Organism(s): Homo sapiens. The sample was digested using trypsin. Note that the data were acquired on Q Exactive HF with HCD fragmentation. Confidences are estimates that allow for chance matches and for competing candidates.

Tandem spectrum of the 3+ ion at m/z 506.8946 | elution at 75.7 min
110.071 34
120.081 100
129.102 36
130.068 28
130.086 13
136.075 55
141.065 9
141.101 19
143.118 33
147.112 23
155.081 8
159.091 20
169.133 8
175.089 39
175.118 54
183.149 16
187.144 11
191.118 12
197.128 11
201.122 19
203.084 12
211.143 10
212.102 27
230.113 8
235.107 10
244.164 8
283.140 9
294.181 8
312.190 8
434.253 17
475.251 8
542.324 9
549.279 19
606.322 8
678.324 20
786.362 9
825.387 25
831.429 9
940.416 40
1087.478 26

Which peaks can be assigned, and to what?
120.081 [F immonium]; 175.089 [a2]; 175.118 [y1]; 203.084 [b2]; 212.102 [int(AGT-H2O)]; 230.113 [int(AGT)]; 434.253 [y3]; 549.279 [y4]; 678.324 [y5]; 825.387 [y6]; 940.416 [y7]; 1087.478 [y8]

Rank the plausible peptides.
{"MAGTAFDFEN[+0.9840]MKR": 0.99}

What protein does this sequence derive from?
Rab GDP dissociation inhibitor alpha (GDI1, P31150), residues 424 to 436.